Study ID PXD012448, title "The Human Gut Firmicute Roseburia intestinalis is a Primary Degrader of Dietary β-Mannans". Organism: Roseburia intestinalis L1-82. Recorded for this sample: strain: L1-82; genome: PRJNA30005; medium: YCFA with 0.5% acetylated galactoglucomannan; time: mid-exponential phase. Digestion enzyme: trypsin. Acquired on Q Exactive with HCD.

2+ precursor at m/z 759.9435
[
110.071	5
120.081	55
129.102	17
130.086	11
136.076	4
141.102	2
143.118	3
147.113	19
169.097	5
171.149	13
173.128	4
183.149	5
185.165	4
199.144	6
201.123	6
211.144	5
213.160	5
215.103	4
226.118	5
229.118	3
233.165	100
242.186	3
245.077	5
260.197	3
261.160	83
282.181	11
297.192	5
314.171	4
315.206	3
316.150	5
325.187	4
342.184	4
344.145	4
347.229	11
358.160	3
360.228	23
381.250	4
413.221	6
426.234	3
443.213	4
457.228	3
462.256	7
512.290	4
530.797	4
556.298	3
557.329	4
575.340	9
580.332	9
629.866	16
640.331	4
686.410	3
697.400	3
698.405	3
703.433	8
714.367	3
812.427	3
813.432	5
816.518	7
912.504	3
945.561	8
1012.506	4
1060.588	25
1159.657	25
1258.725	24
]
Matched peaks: y1 +K at 147.11 | y2 +I at 260.20 | y3 +S at 347.23 | y4 +D at 462.26 | y5 +L at 575.34 | y6 +K at 703.43 | y7 +L at 816.52 | y8 +E at 945.56 | y9 +D at 1060.59 | y9^2+ at 530.80 | y10 +V at 1159.66 | y10^2+ at 580.33 | y11 +V at 1258.73 | y11^2+ at 629.87 | y12^2+ +I at 686.41 | b2 +FI at 261.16 | b3 +V at 360.23 | y1-H2O at 129.10 | y1-NH3 at 130.09 | y2-H2O at 242.19 | y5-H2O at 557.33 | a2 at 233.17 | int. VV-CO at 171.15 | int. SI-CO at 173.13 | int. IV-CO at 185.17 | int. VV at 199.14 | int. SI at 201.12 | int. IV at 213.16 | int. VD at 215.10 | int. LD at 229.12 | int. DE at 245.08 | int. VVD at 314.17 | int. LDS at 316.15 | int. VDE at 344.15 | int. DEL at 358.16 | int. VVDE at 443.21 | int. VDEL at 457.23 | F immonium at 120.08
Candidate: FIVVDELKLDSIK
Probability correct: 0.99
Mods: none
Molecular formula: C71H119N15O21
Calculated monoisotopic mass: 1517.8705 Da
Precursor error: +1.3 ppm
Explained intensity: 83%
Bonds covered: 12 of 12
Protein: Large ribosomal subunit protein uL4 (rplD, C7GD04)
Protein positions: 123-135
Protein's organism: Roseburia intestinalis
Order not fixed by the main ion series: none